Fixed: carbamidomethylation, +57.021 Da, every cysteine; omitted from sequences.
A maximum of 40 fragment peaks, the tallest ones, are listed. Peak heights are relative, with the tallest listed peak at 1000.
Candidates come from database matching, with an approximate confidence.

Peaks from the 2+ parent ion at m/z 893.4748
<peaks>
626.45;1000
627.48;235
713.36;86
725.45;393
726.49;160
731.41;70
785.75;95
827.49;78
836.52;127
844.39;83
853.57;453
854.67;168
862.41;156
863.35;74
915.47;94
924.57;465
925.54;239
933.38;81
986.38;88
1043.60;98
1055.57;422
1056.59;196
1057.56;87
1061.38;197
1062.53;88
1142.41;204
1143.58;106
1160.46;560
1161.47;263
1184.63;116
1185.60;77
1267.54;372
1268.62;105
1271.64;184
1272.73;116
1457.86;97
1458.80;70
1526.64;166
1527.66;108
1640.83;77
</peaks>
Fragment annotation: 626.45 (y6), 725.45 (y7 +V), 853.57 (y8 +Q), 924.57 (y9 +A), 1055.57 (y10 +M), 1184.63 (y11 +E), 1271.64 (y12 +S), 1457.86 (y14 +DA), 731.41 (b7), 862.41 (b8 +M), 933.38 (b9 +A), 1061.38 (b10 +Q), 1160.46 (b11 +V), 1526.64 (b15), 836.52 (y8-NH3), 713.36 (b7-H2O), 844.39 (b8-H2O), 1142.41 (b11-H2O), 627.48 (y6 iso1), 726.49 (y7 iso1), 854.67 (y8 iso1), 863.35 (b8 iso1), 925.54 (y9 iso1), 1056.59 (y10 iso1), 1062.53 (b10 iso1), 1143.58 (b11-H2O iso1), 1161.47 (b11 iso1), 1185.60 (y11 iso1), 1272.73 (y12 iso1), 1458.80 (y14 iso1), 1527.66 (b15 iso1)
Top hit: SQLDASEMAQVPVAVLK, 99%
PTMs: none
Calculated monoisotopic mass: 1784.9342 Da
Error: +0.5 ppm
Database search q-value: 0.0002
Measured neutral mass: 1784.935 Da
Order not fixed by the main ion series: S1-L3, D4-A5, P12-V15, L16-K17

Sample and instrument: Biological source: Trypanosoma cruzi Dm28c. The proteins had been digested by trypsin. Spectrometer: LTQ Orbitrap XL ETD. Fragment m/z values are accurate only to about 0.5.